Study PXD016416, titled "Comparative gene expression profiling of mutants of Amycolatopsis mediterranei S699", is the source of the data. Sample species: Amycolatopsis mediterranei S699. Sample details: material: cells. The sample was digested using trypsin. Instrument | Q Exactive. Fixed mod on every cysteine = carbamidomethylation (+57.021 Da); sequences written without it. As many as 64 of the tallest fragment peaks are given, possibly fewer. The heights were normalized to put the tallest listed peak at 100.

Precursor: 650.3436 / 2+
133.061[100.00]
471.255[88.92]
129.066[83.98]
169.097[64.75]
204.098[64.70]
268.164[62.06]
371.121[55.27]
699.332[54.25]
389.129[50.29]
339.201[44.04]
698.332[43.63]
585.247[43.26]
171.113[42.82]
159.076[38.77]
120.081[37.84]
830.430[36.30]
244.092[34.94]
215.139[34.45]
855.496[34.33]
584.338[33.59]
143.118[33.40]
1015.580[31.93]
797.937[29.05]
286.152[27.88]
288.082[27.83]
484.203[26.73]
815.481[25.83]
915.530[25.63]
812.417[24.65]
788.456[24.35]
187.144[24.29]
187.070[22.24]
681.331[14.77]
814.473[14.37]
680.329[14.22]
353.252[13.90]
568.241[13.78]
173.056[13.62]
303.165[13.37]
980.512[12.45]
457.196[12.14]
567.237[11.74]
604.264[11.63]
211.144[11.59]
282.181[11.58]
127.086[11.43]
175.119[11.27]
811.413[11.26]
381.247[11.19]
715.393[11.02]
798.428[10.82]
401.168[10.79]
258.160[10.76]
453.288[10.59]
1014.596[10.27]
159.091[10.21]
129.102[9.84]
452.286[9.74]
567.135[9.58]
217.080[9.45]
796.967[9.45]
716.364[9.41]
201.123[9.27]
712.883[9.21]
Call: DGDTLTILPAVAGG (prob. 99%)
Calculated mass: 1298.6718 Da; Precursor error: +0.7 ppm; Explained intensity: 40%; Cleavages seen: 8 of 13; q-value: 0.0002; Organism: Amycolatopsis mediterranei
Fragment annotation:
y2+: 133.061
b2+: 173.056
y3+: 204.098
PAV internal: 268.164
LPA internal: 282.181
b3+: 288.082
y4+: 303.165
PAVA internal: 339.201
b4-H2O+: 371.121
LPAV internal: 381.247
b4+: 389.129
y6+: 471.255
b5-H2O+: 484.203
y7+: 584.338
b6-H2O+: 585.247
b7-H2O+: 698.332
b8-H2O+: 811.413